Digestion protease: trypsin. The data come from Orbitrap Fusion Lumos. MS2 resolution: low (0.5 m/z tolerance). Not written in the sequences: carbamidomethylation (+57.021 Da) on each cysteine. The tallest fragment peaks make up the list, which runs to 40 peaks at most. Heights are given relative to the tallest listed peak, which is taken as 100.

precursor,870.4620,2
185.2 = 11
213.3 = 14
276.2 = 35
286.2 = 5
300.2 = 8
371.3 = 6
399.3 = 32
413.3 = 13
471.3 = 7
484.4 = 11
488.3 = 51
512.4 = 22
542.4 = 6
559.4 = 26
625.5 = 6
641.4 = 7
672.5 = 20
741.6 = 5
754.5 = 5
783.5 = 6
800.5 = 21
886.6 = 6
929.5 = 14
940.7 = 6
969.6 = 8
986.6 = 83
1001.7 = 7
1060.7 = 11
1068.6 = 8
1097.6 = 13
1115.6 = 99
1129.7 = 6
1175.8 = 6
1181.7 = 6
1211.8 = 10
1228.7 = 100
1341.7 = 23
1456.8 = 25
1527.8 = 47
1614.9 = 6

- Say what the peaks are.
  a2 (185.2) | b2 (213.3) | y2 (276.2) | a4 (371.3) | b4 (399.3) | y4-NH3 (471.3) | a5 (484.4) | y4 (488.3) | b5 (512.4) | y5-NH3 (542.4) | y5 (559.4) | b6 (625.5) | y6 (672.5) | b7 (754.5) | y7 (800.5) | y8 (929.5) | b9 (940.7) | y9-NH3 (969.6) | y9 (986.6) | b10 (1068.6) | y10-H2O (1097.6) | y10 (1115.6) | b11 (1181.7) | y11-NH3 (1211.8) | y11 (1228.7) | y12 (1341.7) | y13 (1456.8) | y14 (1527.8)

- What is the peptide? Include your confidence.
  IVADIIEGEQLAPDTR (99%)

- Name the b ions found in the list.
  b2, b4, b5, b6, b7, b9, b10 and b11.

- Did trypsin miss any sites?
  No, none.